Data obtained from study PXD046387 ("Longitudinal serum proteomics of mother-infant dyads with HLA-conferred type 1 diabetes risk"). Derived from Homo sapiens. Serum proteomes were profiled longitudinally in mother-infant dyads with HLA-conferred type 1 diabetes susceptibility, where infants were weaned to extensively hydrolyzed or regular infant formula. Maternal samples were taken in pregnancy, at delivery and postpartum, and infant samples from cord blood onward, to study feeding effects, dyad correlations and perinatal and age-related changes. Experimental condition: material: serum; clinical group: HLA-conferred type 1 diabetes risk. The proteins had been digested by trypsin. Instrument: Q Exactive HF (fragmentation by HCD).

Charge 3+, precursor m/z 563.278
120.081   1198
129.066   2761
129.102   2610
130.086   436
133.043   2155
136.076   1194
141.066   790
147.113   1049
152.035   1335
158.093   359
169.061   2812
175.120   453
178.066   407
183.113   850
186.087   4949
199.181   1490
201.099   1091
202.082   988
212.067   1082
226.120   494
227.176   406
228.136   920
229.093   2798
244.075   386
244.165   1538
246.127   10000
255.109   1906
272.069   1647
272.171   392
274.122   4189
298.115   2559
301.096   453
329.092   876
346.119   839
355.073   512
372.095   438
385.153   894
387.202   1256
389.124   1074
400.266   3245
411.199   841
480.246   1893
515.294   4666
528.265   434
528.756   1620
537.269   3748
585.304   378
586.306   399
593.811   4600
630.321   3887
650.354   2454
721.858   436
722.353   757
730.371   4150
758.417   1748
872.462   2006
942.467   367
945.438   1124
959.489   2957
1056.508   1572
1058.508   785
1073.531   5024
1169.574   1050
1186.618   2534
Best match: (+43.01)-GQC(+57.02)IINSNKDDRPK
Certainty: weak, 55%
Other contenders: other (weak, 45%)
Observed mass: 1686.812 Da
Matched peaks:
* 246.127 = internal C(+57.02)I-CO
* 1073.531 = y_9
* 515.294 = y_4
* 593.811 = y_10^2
* 274.122 = internal C(+57.02)I
* 730.371 = y_12^2
* 630.321 = y_5
* 537.269 = y_9^2
* 400.266 = y_3
* 959.489 = y_8
* 229.093 = b_2
* 129.102 = y_1-H2O
* 1186.618 = y_10
* 650.354 = y_11^2
* 133.043 = imm C(cam)
* 872.462 = y_7
* 480.246 = y_8^2
* 758.417 = y_6
* 528.756 = y_9-NH3^2
* 1056.508 = y_9-NH3
* 244.165 = y_2
* 199.181 = internal II-CO
* 201.099 = a_2
* 212.067 = b_2-NH3
* 389.124 = b_3
* 147.113 = y_1
* 202.082 = internal NS
* 228.136 = internal IN
* 1058.508 = b_9
* 372.095 = b_3-NH3
* 721.858 = y_12-NH3^2
* 130.086 = y_1-NH3
* 528.265 = y_9-H2O^2
* 227.176 = internal II
* 585.304 = y_10-NH3^2
* 942.467 = y_8-NH3